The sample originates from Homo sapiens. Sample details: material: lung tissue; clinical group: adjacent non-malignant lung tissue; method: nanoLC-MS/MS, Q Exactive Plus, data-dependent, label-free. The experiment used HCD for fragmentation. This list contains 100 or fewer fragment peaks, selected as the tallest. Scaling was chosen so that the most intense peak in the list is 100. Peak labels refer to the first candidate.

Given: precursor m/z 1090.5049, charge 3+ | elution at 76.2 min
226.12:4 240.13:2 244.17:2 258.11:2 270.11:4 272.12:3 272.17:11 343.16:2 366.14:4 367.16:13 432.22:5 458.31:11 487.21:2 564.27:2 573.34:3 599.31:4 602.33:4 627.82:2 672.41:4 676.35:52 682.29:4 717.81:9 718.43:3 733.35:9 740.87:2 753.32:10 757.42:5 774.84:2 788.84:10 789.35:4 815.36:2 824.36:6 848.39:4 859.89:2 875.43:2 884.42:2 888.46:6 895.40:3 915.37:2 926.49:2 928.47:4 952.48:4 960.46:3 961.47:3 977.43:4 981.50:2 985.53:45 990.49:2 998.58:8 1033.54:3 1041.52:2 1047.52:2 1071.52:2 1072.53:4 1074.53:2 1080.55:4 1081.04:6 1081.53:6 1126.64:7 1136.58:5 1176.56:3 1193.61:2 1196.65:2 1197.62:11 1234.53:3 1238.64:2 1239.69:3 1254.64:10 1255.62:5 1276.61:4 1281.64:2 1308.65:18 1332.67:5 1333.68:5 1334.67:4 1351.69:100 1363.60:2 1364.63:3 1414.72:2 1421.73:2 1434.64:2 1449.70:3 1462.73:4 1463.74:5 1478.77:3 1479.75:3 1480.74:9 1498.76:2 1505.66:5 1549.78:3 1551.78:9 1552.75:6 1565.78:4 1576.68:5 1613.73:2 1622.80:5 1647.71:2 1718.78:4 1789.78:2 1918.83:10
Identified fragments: y4 at 458.31, y5 at 573.34, y6 at 672.41, y9 at 985.53, y11 at 1197.62, y11++ at 599.31, y12 at 1254.64, y12++ at 627.82, y13 at 1351.69, y13++ at 676.35, y14 at 1480.74, y14++ at 740.87, y15 at 1551.78, y16 at 1622.80, b4 at 487.21, b6 at 733.35, b7 at 848.39, b8 at 977.43, b10 at 1234.53, b11++ at 682.29, b12++ at 717.81, b13 at 1505.66, b13++ at 753.32, b14 at 1576.68, b14++ at 788.84, b15 at 1647.71, b15++ at 824.36, b16 at 1718.78, b16++ at 859.89, b17 at 1789.78, b17++ at 895.40, b18 at 1918.83, y13-H2O at 1333.68, y13-NH3 at 1334.67, y14-H2O at 1462.73, b15-H2O++ at 815.36, EQ internal at 258.11, GPD internal at 270.11, EAA internal at 272.12, EAAA internal at 343.16, PGPD internal at 367.16, y14-H2O isotope at 1463.74
Rank 1: DENKFVDEQEEAAAAAAEPGPDPSEVDGLLR (confident)
Monoisotopic mass: 3268.5008 Da; Error: -2.4 ppm; Organism: Homo sapiens; Neutral mass: 3268.493 Da; Stretches of unproven order: D1-K4, F5-V6, Q9-E10, P21-D22, P23-E25, G28-R31